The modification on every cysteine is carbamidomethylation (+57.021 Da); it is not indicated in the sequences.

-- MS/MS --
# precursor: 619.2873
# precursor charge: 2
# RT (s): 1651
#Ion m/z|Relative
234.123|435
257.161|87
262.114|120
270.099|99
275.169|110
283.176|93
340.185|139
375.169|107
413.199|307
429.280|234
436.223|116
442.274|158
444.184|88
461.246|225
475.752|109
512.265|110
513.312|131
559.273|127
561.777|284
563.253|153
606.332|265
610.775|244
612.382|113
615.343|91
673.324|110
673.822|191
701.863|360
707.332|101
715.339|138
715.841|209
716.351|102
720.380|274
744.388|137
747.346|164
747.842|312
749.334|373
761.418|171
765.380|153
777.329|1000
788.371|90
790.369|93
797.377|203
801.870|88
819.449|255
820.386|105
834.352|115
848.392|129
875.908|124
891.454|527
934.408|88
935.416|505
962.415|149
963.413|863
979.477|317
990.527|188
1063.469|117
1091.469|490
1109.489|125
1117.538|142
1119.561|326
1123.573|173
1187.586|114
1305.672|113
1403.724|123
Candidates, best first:
- DGDRFWWQK [0.99]
Precursor error: -6.1 ppm; Cleavages seen: 6 of 8; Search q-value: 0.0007; Protein match: Eosinophil peroxidase (Epx, P49290); Protein's organism: Mus musculus; Precursor neutral mass: 1236.560 Da; Residues whose order the peaks leave open: G2-D3, F5-W6
Explained peaks: y2-H2O+ at 257.161 | y2+ at 275.169 | b4+ at 444.184 | y3+ at 461.246 | y6++ at 475.752 | y8++ at 561.777 | prec-NH3++ at 610.775 | a6+ at 749.334 | b6+ at 777.329 | a7+ at 935.416 | b7+ at 963.413 | a8+ at 1063.469 | b8+ at 1091.469
Likely interfering peptide: VGDAIPSVEVFEGEPGKK, 3+, precursor 619.98. Ions: y4+ at 429.280 | y6+ at 615.343 | y7+ at 744.388 | y8+ at 891.454 | y9+ at 990.527 | y10+ at 1119.561 | y12+ at 1305.672

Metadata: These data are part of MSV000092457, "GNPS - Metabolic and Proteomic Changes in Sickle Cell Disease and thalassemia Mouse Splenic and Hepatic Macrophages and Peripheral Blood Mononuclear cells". The biological source of the sample is Mus musculus. Sample details: material: spleen macrophages; health: beta-thalassemia; genotype: Hbbth3/+ (heterozygous beta1/beta2 globin deletion). Protease for the digest: trypsin. The instrument was timsTOF Pro 2.